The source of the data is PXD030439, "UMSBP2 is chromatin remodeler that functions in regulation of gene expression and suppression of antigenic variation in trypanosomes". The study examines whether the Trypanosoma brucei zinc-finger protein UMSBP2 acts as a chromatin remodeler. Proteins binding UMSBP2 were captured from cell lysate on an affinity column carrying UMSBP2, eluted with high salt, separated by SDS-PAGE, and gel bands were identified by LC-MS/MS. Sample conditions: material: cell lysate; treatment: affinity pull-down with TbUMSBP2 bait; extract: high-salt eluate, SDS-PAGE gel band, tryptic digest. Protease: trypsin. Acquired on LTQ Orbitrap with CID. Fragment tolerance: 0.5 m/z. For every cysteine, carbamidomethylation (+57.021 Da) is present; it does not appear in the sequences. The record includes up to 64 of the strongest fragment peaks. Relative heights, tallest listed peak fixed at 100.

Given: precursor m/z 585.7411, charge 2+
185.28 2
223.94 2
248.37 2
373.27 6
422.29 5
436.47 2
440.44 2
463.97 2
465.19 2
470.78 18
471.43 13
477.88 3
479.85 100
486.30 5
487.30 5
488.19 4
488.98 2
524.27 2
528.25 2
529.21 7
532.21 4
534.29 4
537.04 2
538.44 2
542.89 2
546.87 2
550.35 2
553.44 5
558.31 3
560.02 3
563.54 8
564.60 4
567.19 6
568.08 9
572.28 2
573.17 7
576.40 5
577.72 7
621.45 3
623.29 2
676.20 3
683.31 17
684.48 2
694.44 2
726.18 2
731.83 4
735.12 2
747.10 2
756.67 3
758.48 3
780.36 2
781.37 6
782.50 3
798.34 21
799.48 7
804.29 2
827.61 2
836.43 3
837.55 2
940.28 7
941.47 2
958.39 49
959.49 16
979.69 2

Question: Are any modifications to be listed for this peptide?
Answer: No, there is none to report.

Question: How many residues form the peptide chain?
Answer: 9 residues.

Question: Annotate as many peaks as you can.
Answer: 422.29: y3 | 683.31: y5 | 798.34: y6 | 958.39: y7 | 479.85: y7(2+) | 529.21: y8(2+) | 373.27: b3 | 836.43: b7 | 780.36: y6-H2O | 781.37: y6-NH3 | 940.28: y7-H2O | 470.78: y7-H2O(2+) | 684.48: y5+i | 782.50: y6-NH3+i | 799.48: y6+i | 941.47: y7-H2O+i | 959.49: y7+i

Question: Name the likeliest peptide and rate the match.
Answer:
1. LVCDTCSCR (confidence 0.99)